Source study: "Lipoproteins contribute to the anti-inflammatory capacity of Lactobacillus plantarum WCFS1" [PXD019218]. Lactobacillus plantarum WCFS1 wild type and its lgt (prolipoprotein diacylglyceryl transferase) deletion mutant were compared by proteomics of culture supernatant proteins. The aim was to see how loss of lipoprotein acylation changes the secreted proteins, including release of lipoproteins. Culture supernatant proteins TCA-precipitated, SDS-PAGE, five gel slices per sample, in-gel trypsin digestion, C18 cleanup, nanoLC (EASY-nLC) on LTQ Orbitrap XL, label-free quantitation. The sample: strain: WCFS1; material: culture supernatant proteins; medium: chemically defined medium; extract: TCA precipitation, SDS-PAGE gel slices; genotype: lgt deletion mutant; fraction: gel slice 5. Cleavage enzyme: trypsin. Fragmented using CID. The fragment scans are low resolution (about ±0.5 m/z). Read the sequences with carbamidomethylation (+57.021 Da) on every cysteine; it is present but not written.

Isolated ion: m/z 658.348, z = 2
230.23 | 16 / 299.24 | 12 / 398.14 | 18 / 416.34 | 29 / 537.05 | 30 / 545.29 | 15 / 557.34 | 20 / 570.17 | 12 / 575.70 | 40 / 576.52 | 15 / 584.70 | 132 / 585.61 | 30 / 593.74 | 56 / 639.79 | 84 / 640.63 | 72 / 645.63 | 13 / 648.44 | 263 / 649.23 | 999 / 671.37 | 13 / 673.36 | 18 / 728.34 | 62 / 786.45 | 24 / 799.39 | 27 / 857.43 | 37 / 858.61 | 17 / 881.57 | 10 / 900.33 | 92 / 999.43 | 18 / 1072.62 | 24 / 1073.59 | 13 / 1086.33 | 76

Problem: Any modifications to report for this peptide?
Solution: No reportable modification.

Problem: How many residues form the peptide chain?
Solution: Residue count: 13.

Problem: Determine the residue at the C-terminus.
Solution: Lysine, written K.

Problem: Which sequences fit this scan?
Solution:
1. TQSVTAGNPIEAK 99%

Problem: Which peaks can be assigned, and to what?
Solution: y5 557.34, y7 728.34, y8 799.39, y9 900.33, y11 1086.33, b4 416.34, p-18^2 649.23

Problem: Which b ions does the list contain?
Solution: b4.

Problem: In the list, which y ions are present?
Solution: y5, y7, y8, y9 and y11.

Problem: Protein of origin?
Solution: Transpeptidase, penicillin binding protein 2B (pbp2B, F9UQC9), residues 693 to 705.